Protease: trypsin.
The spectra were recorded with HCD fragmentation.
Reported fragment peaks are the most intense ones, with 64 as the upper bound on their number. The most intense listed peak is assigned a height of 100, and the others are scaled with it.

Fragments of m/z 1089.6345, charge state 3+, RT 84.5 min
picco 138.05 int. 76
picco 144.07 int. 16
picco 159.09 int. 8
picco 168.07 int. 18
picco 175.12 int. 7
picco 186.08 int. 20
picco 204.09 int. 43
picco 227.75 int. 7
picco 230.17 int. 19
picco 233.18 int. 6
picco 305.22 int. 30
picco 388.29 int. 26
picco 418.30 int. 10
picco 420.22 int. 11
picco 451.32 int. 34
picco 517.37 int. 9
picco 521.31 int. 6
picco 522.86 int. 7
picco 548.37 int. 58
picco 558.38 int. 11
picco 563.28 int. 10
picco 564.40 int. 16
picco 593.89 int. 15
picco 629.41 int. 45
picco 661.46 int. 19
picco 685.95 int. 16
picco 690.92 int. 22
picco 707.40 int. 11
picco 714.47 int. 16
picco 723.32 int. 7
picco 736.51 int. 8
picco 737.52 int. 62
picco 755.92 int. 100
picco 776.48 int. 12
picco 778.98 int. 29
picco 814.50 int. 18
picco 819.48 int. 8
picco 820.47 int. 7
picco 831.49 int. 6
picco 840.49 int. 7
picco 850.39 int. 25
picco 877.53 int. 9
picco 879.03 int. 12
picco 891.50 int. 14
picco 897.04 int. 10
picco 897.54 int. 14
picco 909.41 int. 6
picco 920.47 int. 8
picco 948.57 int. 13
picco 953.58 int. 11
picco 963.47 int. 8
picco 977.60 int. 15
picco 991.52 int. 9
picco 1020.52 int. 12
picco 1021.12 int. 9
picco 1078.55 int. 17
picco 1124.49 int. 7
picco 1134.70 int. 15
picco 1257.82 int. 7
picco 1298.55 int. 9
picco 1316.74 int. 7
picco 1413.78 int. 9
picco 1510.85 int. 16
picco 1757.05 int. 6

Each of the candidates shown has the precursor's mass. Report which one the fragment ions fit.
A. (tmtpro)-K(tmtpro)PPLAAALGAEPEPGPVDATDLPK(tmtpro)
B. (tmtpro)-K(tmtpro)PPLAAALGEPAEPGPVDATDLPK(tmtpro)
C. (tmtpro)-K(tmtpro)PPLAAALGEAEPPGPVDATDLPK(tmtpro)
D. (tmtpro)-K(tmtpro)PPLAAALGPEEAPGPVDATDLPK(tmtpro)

Answer: C, (tmtpro)-K(tmtpro)PPLAAALGEAEPPGPVDATDLPK(tmtpro).

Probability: 0.99
Annotation: y1+ = 451.32, y2+ = 548.37, y3+ = 661.46, y4+ = 776.48, y5+ = 877.53, y6+ = 948.57, y10+ = 1316.74, y11+ = 1413.78, y11++ = 707.40, y12+ = 1510.85, y12++ = 755.92, b1+ = 737.52, b4++ = 522.86, b5++ = 558.38, b6++ = 593.89, b7+ = 1257.82, b7++ = 629.41, b8++ = 685.95, b9++ = 714.47, b10++ = 778.98, b11++ = 814.50, b12+ = 1757.05, b12++ = 879.03, int. PPLAAA = 521.31, int. PPGPVD = 563.28, whole tag = 305.22